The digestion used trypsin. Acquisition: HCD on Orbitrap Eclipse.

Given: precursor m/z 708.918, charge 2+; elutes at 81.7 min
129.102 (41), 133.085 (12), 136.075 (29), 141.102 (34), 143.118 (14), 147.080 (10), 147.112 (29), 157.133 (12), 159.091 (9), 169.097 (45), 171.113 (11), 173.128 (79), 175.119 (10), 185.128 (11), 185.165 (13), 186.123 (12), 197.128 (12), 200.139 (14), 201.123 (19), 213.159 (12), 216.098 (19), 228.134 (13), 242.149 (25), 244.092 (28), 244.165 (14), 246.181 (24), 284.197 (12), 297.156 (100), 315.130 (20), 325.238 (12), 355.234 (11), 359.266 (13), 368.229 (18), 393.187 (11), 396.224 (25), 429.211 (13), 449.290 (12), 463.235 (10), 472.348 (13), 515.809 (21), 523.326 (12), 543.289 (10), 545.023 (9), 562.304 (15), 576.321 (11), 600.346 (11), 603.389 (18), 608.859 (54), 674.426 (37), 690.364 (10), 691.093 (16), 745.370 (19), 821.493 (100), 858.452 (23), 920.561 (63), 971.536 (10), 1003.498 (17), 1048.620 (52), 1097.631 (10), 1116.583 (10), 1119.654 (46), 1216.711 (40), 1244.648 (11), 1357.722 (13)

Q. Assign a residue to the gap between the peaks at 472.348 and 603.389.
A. Delta = 131.041; match: methionine (M) (residue mass 131.040).

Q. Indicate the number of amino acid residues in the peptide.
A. Length: 13 residues.

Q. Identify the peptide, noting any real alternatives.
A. SLPAQVFAMLIVK
Certainty: secure

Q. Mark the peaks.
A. y1 +K = 147.112; y2 +V = 246.181; y3 +I = 359.266; y4 +L = 472.348; y5 +M = 603.389; y6 +A = 674.426; y7 +F = 821.493; y8 +V = 920.561; y9 +Q = 1048.620; y10 +A = 1119.654; y11 +P = 1216.711; y11++ = 608.859; b2 +SL = 201.123; y1-H2O = 129.102; y11-NH3++ = 600.346; a2 = 173.128; int(PA-CO) = 141.102; int(PA) = 169.097; int(IV-CO) = 185.165; int(QV-CO) = 200.139; int(IV) = 213.159; int(QV) = 228.134; int(PAQ) = 297.156; int(PAQV) = 396.224; int(FAML) = 463.235; int(PAQVF) = 543.289

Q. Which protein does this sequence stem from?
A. LD34461p (Tom20, Q95RF6), residues 114 to 126.